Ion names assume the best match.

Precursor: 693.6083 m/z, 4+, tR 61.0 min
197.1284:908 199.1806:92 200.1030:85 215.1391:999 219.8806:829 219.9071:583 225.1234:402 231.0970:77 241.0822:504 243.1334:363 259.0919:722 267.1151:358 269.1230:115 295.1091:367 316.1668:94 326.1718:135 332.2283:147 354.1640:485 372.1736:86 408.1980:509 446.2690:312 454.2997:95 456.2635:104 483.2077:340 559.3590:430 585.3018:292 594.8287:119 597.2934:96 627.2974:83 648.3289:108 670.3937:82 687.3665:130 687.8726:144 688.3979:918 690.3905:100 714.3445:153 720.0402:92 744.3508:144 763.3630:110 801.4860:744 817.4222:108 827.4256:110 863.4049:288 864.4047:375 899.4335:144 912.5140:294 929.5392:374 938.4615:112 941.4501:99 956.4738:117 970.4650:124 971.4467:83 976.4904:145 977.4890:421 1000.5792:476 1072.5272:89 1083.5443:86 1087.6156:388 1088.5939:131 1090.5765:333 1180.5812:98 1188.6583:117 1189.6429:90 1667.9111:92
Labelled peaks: 332.2283 (y2), 446.2690 (y3), 559.3590 (y4), 688.3979 (y5), 801.4860 (y6), 929.5392 (y7), 1000.5792 (y8), 1087.6156 (y9), 1188.6583 (y10), 594.8287 (y10^2), 687.3665 (y13^2), 720.0402 (y20^3), 243.1334 (b2), 372.1736 (b3), 956.4738 (b8), 670.3937 (y5-H2O), 912.5140 (y7-NH3), 456.2635 (y7-H2O^2), 225.1234 (b2-H2O), 354.1640 (b3-H2O), 483.2077 (b4-H2O), 938.4615 (b8-H2O), 1180.5812 (b10-H2O), 215.1391 (a2), 200.1030 (int AQ), 231.0970 (int EE-CO), 241.0822 (int EE-H2O), 259.0919 (int EE), 687.8726 (y13^2 iso1)
Assignment: ELEELGERLEEAGGATSAQIELNK[+57.0215]K [moderate, 70%]; else ELEELGERLEEAGGATSAQIELNKK[+57.0215] [very low, 5%]; else other [very low, 25%]
Too few site-determining ions to place the modification firmly.
Neutral mass: 2770.404 Da

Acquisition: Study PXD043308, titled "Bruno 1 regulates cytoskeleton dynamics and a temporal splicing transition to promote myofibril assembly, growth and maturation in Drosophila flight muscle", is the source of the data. Organism of origin: Drosophila melanogaster. The sample: material: flight muscle. Digest: trypsin. Instrument: Q Exactive HF (fragmentation by HCD).